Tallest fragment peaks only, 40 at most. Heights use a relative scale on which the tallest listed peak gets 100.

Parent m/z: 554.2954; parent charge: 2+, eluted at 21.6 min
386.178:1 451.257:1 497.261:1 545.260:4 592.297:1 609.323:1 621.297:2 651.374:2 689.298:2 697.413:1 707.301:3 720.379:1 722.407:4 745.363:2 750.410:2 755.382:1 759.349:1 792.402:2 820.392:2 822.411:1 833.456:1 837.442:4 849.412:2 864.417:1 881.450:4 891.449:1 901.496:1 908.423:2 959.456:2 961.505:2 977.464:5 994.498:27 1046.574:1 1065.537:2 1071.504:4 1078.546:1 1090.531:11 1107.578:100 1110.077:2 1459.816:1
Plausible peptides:
- NRDAYSLRI, probability 0.90
Theoretical neutral mass: 1106.5833 Da | Precursor mass error: -6.3 ppm | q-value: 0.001 | Source protein: DnaJ homolog subfamily C member 10 (DNAJC10, Q8IXB1) | Protein's organism: Homo sapiens | Neutral mass: 1106.576 Da | Order not fixed by the main ion series: Y5-S6, R8-I9
Fragment ions: 651.374: y5 | 722.407: y6 | 837.442: y7 | 497.261: y8(2+) | 386.178: b3 | 707.301: b6 | 820.392: b7 | 689.298: b6-H2O | 959.456: b8-NH3 | 1107.578: precursor

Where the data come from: Sampled organism(s): Homo sapiens. Pleural effusion cells lysed; HLA class I complexes immunoprecipitated with W6/32 on Protein A resin, eluted with 10% acetic acid, filtered through a 5 kDa cutoff; Evosep One Whisper 20 SPD, timsTOF Pro 2 DDA with iRT peptides. Recorded for this sample: material: pleural effusion cells; clinical group: epithelioid malignant pleural mesothelioma; extract: HLA class I peptides (W6/32 immunoprecipitation). Digestion enzyme: none used. Acquired on Bruker Daltonics timsTOF series.